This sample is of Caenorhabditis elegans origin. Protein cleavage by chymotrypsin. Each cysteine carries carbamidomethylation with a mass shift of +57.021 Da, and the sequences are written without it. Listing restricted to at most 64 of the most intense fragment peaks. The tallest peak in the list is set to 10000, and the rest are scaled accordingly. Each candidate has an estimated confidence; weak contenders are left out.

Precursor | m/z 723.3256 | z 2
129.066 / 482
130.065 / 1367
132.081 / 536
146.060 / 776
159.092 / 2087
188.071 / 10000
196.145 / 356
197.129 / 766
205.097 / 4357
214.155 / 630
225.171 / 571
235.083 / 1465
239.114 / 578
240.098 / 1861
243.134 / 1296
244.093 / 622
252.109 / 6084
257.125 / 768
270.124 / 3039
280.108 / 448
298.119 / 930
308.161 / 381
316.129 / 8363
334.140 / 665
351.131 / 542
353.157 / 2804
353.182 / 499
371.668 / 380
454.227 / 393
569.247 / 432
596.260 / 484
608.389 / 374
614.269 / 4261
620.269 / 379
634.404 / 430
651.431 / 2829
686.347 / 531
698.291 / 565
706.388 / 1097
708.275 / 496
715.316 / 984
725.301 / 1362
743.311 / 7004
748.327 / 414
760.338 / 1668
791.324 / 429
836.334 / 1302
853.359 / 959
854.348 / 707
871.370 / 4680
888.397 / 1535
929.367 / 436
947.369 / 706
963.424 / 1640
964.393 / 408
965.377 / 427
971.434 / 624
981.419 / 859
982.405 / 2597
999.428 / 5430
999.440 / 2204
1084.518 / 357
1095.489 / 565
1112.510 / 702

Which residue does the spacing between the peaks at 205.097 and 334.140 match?
gap=129.043; residue=glutamate (E); residue mass=129.043

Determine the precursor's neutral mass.
Multiplying (m/z − 1.00728) by 2 gives a neutral mass of 1444.637 Da.

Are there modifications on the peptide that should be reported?
No modification to report.

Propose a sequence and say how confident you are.
NHTFNEQQIEW
Confidence: near certain

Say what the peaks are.
* 159.092 = immonium W
* 205.097 = y(1)
* 235.083 = b(2)-NH3
* 239.114 = int(HT)
* 243.134 = int(IE)
* 244.093 = int(NE)
* 252.109 = b(2)
* 257.125 = int(QQ)
* 316.129 = y(2)-H2O
* 334.140 = y(2)
* 353.157 = b(3)
* 596.260 = b(5)-H2O
* 614.269 = b(5)
* 715.316 = a(6)
* 725.301 = b(6)-H2O
* 743.311 = b(6)
* 853.359 = b(7)-H2O
* 854.348 = b(7)-NH3
* 871.370 = b(7)
* 971.434 = a(8)
* 981.419 = b(8)-H2O
* 982.405 = b(8)-NH3
* 999.428 = b(8)
* 1084.518 = a(9)
* 1095.489 = b(9)-NH3
* 1112.510 = b(9)

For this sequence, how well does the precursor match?
Calculated m/z: 723.3258; error: -0.3 ppm.

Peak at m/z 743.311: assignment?
The peak at m/z 743.311 is the ion b(6), which here means the first 6 residues (NHTFNE), charge 1+.

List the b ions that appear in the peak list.
b2, b3, b5, b6, b7, b8 and b9.